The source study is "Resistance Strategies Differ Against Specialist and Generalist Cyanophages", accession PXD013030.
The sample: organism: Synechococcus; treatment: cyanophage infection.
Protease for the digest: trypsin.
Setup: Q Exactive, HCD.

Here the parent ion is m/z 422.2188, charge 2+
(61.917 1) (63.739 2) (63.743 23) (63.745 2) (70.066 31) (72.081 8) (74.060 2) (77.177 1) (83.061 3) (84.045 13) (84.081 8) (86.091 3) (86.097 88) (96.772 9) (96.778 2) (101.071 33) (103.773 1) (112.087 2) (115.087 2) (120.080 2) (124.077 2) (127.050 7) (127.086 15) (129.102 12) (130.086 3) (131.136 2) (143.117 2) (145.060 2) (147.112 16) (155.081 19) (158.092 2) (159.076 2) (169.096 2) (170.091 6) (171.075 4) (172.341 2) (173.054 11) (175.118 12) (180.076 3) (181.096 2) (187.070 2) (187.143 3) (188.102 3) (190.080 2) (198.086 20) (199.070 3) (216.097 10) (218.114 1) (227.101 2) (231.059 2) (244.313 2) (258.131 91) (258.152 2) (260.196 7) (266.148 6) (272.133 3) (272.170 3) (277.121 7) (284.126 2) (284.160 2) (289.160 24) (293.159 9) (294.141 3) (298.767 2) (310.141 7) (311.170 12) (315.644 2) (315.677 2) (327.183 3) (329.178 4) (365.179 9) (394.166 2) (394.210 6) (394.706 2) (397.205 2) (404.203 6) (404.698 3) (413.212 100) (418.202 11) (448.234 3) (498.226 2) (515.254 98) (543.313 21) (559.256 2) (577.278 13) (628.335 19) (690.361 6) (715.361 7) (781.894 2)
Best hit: QSLPENR (confidence 99%)
Formula: C34H58N12O13 | Theoretical neutral mass: 842.4246 Da | Error: -1.9 ppm | Share of listed intensity explained: 64% | Bonds covered: 5 of 6 | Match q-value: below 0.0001 | Measured neutral mass: 842.423 Da
Annotated peaks: 70.07 = immonium P | 84.05 = immonium E-H2O | 86.10 = immonium L/I | 101.07 = a1 | 112.09 = immonium R-NH3 | 158.09 = y1-NH3 | 175.12 = y1 | 188.10 = a2 | 198.09 = b2-H2O | 199.07 = b2-NH3 | 216.10 = b2 | 227.10 = PE internal | 258.13 = y4++ | 272.13 = y2-NH3 | 289.16 = y2 | 311.17 = b3-H2O | 329.18 = b3 | 413.21 = p-H2O++ | 418.20 = y3 | 498.23 = y4-NH3 | 515.25 = y4 | 628.34 = y5